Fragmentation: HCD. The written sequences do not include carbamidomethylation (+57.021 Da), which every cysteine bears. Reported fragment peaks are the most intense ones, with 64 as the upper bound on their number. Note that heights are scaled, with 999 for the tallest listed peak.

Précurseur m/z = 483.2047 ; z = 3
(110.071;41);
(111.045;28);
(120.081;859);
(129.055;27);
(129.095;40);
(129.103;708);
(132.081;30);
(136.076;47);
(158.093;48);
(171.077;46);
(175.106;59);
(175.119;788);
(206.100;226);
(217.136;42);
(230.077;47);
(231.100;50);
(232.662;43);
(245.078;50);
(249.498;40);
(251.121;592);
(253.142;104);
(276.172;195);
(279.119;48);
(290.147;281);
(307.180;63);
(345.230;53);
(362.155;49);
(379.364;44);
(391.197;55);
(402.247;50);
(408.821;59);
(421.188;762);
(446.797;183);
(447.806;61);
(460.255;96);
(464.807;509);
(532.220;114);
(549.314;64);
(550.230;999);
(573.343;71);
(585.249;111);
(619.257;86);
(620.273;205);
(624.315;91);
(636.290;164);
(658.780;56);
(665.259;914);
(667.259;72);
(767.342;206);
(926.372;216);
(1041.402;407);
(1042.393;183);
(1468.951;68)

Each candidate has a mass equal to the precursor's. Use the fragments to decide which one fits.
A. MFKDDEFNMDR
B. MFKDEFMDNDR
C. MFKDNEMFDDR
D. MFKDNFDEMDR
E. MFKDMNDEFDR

D, MFKDNFDEMDR. Totals of matched b and y ions: 8 for A, 7 for B, 8 for C, 11 for D and 7 for E.

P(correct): 99%
Fragment annotation: 175.119 -> y1, 290.147 -> y2, 421.188 -> y3, 550.230 -> y4, 665.259 -> y5, 926.372 -> y7, 1041.402 -> y8, 585.249 -> y9^2, 658.780 -> y10^2, 279.119 -> b2, 636.290 -> b5, 158.093 -> y1-NH3, 532.220 -> y4-H2O, 619.257 -> b5-NH3, 251.121 -> a2, 230.077 -> internal DN, 245.078 -> internal DE, 276.172 -> internal FK, 391.197 -> internal FKD, 120.081 -> immonium F